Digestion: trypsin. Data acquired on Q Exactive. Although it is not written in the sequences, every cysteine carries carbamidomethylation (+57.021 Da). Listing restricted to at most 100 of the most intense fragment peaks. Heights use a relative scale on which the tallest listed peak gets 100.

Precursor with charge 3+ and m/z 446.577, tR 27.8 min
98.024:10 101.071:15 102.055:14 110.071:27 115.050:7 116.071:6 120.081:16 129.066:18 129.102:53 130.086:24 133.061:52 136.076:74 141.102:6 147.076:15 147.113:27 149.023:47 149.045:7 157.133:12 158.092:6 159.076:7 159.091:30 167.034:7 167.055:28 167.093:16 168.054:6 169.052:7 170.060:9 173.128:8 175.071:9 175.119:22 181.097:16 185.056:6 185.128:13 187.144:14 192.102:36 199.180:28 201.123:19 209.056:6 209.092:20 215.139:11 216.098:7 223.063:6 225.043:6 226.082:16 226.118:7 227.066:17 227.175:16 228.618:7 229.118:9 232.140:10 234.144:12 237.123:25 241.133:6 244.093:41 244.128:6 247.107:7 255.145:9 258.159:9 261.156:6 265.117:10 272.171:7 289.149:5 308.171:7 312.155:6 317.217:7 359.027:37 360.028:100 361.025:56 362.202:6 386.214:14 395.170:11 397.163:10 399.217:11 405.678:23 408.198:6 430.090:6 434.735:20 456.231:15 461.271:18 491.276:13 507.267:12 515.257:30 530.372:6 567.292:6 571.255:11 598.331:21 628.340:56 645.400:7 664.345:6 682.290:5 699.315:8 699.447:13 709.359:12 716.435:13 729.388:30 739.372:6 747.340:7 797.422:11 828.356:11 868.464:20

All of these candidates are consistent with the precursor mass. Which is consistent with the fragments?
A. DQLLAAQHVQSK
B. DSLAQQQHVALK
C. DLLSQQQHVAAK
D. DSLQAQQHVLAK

A.

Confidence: near certain, 99%
Marked peaks: y1 at 147.113 | y2 at 234.144 | y3 at 362.202 | y4 at 461.271 | y5 at 598.331 | y7 at 797.422 | y7(2+) at 399.217 | y8 at 868.464 | y8(2+) at 434.735 | y9(2+) at 491.276 | b2 at 244.093 | y1-18 at 129.102 | y1-17 at 130.086 | y6-17 at 709.359 | b2-18 at 226.082 | b2-17 at 227.066 | a2 at 216.098 | Q immonium at 101.071 | H immonium at 110.071
Likely interfering peptide: YTIENPR (2+, m/z 446.73): y1 at 175.119 | b2 at 265.117 | y2 at 272.171 | y3 at 386.214 | y4 at 515.257 | y5 at 628.340 | y6 at 729.388